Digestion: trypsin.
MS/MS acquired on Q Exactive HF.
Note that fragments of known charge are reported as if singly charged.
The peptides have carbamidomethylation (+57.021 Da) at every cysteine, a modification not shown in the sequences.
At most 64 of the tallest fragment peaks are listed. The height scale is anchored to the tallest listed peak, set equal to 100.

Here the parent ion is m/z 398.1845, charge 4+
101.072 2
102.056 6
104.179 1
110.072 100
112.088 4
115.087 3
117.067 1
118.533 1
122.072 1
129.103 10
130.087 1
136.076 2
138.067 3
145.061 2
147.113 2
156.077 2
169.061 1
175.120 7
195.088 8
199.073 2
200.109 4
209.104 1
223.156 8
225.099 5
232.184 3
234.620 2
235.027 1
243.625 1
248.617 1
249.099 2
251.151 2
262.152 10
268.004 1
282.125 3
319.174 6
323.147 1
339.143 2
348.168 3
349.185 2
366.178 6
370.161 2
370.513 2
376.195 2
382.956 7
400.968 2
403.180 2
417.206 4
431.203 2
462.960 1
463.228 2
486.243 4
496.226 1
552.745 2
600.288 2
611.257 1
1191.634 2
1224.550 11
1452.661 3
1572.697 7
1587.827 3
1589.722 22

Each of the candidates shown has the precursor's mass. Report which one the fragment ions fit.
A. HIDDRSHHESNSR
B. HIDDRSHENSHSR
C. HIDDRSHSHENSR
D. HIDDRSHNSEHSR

Answer: B

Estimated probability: 99%
Peak annotations:
Imm-E	102.06
Imm-H	110.07
Imm-R-NH3	112.09
y1	175.12
y3^2+	200.11
a2	223.16
internal SH	225.10
y4-H2O^2+	234.62
y4^2+	243.63
b2	251.15
y2	262.15
internal NSH	339.14
b3-H2O	348.17
b3	366.18
y9^3+	370.51
b7^2+	431.20
y4	486.24
internal DRSH	496.23
b9^2+	552.75
y5	600.29
y10	1224.55
y12	1452.66
prec	1589.72